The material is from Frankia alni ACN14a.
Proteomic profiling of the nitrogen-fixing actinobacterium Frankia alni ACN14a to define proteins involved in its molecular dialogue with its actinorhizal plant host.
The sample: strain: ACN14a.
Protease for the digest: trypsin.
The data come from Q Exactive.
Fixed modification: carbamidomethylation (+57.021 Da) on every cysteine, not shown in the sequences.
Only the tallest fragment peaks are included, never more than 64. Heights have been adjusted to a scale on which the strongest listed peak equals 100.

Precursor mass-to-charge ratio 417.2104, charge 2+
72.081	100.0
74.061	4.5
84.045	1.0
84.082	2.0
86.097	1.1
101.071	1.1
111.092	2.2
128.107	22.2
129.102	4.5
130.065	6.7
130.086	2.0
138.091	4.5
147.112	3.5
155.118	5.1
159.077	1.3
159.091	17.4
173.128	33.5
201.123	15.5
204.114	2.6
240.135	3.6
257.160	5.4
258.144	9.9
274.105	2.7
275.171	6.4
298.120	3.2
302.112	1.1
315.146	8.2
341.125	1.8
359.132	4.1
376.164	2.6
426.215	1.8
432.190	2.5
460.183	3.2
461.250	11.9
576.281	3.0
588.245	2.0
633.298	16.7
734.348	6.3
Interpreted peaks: y1+ +K = 147.11, y2+ +Q = 275.17, y3+ +W = 461.25, y4+ +D = 576.28, y5+ +G = 633.30, y6+ +T = 734.35, b2+ +VT = 201.12, b3+ +G = 258.14, y1-H2O+ = 129.10, y1-NH3+ = 130.09, y2-H2O+ = 257.16, b3-H2O+ = 240.14, a2+ = 173.13, int. TG = 159.08, int. TGD = 274.11, int. DW = 302.11, int. WQ = 315.15, int. GDW = 359.13, int. TGDW = 460.18, imm. V = 72.08, imm. T = 74.06, imm. Q-NH3 = 84.05, imm. K-NH3 = 84.08, imm. Q = 101.07, imm. W = 159.09
Matches:
1. VTGDWQK (high, 99%)
Modifications: none
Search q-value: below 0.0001
Source protein: Small ribosomal subunit protein bS16 (rpsP, Q0RDP2)
Location: 76-82
Organism: Frankia alni
Observed mass: 832.406 Da
Order taken from the database: none